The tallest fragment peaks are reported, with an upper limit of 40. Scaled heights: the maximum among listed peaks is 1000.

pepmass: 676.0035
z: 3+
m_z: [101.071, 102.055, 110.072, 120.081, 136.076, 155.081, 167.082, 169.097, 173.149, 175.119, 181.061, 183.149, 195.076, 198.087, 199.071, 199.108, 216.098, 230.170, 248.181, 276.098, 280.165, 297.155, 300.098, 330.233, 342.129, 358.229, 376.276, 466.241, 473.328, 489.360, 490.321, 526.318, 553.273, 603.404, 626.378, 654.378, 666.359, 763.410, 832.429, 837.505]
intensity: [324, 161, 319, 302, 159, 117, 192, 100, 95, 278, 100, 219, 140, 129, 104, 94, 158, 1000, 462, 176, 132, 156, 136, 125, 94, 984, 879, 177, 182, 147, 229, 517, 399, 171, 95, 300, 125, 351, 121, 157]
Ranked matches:
* (tmt)-QPAQSQNLS(ph)PLSGFSR, probability 0.95
PTMs: a TMT 6/10/11-plex tag on the N-terminus and phosphorylation on S9; Chemical formula: C81[13C]4H138N24[15N]O30P; Monoisotopic mass: 2024.9884 Da; Matched intensity: 52%; Backbone bonds with an ion: 8 of 15; From protein: Cingulin (CGN, Q9P2M7); Species: Homo sapiens; Neutral mass: 2024.989 Da; Residues whose order the peaks leave open: P2-A3, S5-S9, G13-S15
Ion assignments:
immonium Q: 101.07
immonium F: 120.08
y(1): 175.12
whole tag: 230.17
int PAQ: 297.16
a(1): 330.23
b(1): 358.23
y(4): 466.24
b(3): 526.32
y(5): 553.27
a(4): 626.38
b(4): 654.38
y(6): 666.36
y(7): 763.41
y(8)-H3PO4: 832.43

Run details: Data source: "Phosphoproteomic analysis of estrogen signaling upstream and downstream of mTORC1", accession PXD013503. The sample analysed here came from Homo sapiens. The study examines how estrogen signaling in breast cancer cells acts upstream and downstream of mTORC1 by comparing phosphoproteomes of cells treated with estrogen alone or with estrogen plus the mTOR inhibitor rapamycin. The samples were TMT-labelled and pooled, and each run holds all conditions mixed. Conditions of this sample: strain: MCF-7; material: cells; mixed conditions: estrogen; estrogen plus rapamycin. The data come from Q Exactive.